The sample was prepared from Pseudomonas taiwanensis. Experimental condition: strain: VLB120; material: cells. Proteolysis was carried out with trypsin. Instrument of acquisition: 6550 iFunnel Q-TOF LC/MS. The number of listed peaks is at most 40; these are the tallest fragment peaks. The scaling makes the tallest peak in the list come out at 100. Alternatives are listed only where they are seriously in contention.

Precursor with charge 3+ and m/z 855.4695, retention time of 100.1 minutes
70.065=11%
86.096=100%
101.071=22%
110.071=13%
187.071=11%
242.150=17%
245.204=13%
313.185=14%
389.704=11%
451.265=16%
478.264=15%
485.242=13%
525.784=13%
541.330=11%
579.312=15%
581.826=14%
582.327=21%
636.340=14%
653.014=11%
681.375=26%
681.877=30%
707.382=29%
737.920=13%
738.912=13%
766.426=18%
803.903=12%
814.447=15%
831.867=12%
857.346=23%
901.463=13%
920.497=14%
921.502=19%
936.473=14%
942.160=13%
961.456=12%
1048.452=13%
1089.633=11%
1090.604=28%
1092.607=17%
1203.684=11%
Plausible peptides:
  QPVAVDTPAGLLQALGLNVAGQLYR (0.90)
Mods: none
Mass error: -10.0 ppm
Explained intensity: 43%
Bond coverage: 7 of 24
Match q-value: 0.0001
Observed mass: 2563.387 Da
Residues the ladder does not order: Q1-G10, L11-A14, G16-L17, N18-V19, G21-Q22, L23-R25
Fragment matches: immonium P (70.065); immonium L/I (86.096); a1 (101.071); int AGL (242.150); int LQA (313.185); y3 (451.265); b5-NH3 (478.264); y5 (636.340); y6 (707.382); y8 (920.497); b10 (936.473); y10 (1090.604); y11 (1203.684)